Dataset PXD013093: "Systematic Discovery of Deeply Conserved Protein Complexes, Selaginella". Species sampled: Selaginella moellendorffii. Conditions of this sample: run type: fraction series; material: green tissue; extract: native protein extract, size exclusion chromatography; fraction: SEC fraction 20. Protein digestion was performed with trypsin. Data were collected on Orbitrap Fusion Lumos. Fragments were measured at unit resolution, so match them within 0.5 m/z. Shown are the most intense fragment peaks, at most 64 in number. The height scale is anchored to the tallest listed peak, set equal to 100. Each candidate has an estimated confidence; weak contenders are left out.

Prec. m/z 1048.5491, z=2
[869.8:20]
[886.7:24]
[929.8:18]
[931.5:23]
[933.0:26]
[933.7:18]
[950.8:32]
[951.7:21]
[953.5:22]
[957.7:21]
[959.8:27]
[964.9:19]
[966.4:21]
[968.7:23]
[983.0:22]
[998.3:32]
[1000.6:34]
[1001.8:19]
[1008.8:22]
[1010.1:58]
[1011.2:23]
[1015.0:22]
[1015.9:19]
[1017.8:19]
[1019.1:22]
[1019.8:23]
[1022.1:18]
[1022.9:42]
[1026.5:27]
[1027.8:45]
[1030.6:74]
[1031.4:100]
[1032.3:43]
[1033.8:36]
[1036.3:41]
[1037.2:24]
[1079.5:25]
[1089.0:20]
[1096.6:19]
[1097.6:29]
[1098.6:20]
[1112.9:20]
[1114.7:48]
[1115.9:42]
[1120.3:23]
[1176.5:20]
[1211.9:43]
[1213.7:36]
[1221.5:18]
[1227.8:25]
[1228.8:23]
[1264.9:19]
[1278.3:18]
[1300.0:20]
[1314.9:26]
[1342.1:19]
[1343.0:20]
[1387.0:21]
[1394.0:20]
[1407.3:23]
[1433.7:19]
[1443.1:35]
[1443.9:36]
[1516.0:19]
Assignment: ILELLAESLDLDQDFFSK - fairly high, 90%
Modified residues: none
Molecular formula: C96H150N20O32
Precursor error: +5.3 ppm
Share of listed intensity explained: 15%
Backbone bonds with an ion: 5 of 17
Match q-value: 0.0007
Annotated peaks: 869.8 (b8), 886.7 (y7), 1097.6 (b10 or y9-NH3), 1114.7 (y9), 1115.9 (y9+i), 1227.8 (y10), 1228.8 (y10+i), 1314.9 (y11), 1443.9 (y12)